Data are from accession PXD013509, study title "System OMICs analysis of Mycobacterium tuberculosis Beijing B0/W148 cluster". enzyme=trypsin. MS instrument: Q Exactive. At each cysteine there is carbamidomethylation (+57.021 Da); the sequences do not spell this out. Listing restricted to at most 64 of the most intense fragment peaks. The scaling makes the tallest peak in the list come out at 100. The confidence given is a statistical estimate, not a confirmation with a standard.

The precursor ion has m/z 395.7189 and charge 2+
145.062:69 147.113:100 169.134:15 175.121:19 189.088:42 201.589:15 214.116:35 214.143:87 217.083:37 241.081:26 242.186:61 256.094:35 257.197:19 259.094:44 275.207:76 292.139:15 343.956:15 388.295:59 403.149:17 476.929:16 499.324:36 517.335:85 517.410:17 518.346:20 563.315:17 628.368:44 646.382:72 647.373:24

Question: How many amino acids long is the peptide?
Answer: Residues: 7.

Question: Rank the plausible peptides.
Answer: GSEELKK 99%

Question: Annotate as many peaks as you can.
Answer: 145.062 b2+, 147.113 y1+, 189.088 internal SE-CO, 217.083 internal SE, 242.186 internal LK, 256.094 b3-H2O+, 257.197 y2-H2O+, 259.094 internal EE, 275.207 y2+, 388.295 y3+, 403.149 b4+, 499.324 y4-H2O+, 517.335 y4+, 628.368 y5-H2O+, 646.382 y5+

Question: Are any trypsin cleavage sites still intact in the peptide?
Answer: Yes: after K6 (1 in all).

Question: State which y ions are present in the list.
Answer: y1, y2, y3, y4 and y5.

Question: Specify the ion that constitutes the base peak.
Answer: Ion: y1+. m/z: 147.113. Corresponds to the last residue (K), charge 1+.